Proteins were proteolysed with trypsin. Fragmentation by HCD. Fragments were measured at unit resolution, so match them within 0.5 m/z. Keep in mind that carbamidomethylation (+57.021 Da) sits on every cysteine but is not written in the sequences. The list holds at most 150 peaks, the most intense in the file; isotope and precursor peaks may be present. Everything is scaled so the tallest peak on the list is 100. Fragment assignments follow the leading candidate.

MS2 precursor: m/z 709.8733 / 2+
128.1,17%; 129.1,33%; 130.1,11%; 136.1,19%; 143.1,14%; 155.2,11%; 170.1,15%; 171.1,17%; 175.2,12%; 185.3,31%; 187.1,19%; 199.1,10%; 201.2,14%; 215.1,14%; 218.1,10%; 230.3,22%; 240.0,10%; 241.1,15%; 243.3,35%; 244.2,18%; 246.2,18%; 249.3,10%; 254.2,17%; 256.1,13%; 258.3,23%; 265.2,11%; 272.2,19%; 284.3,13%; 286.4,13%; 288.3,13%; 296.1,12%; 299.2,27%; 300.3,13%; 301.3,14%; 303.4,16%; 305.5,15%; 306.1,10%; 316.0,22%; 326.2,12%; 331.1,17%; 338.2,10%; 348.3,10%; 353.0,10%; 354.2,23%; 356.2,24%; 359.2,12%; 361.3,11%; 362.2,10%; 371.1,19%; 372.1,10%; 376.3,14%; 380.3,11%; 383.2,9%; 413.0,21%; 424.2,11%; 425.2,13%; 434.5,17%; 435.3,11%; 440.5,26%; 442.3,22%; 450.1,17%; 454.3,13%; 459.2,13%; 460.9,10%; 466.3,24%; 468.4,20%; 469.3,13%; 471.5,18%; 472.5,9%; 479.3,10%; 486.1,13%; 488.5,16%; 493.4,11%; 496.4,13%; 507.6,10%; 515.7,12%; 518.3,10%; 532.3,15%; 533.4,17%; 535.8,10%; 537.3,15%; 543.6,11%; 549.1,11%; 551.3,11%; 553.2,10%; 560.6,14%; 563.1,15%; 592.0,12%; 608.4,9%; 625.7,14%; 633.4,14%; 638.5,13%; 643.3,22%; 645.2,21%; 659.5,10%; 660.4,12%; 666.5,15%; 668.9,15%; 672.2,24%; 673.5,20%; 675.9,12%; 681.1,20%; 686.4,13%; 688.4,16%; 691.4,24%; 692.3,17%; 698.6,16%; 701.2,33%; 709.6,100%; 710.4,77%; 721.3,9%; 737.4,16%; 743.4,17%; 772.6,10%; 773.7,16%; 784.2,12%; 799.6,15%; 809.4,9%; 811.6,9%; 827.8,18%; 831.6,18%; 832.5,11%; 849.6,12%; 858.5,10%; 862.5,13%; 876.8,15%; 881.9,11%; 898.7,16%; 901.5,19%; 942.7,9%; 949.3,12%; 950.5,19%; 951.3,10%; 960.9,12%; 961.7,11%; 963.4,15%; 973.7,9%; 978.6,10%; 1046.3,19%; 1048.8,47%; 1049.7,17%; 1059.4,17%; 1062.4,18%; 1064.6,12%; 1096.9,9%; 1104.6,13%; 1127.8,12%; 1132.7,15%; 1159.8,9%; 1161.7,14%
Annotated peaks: 136.1 immonium Y, 175.2 y1, 230.3 a2, 246.2 y2, 258.3 b2, 303.4 y3, 371.1 b3, 424.2 b4-H2O, 442.3 b4, 466.3 y4, 537.3 y5, 553.2 b5-NH3, 608.4 y6, 698.6 b6, 701.2 precursor-H2O^2+, 721.3 y7, 811.6 b7, 849.6 y8, 1048.8 y10, 1049.7 y10 M+1, 1161.7 y11
Call: QEIAQQLAAYGAR
Estimated probability: 0.99
Protein: peptidylprolyl isomerase (DR_0071, Q9RY79) | Organism: Deinococcus radiodurans | Measured neutral mass: 1417.732 Da | Residues the ladder does not order: Q1-E2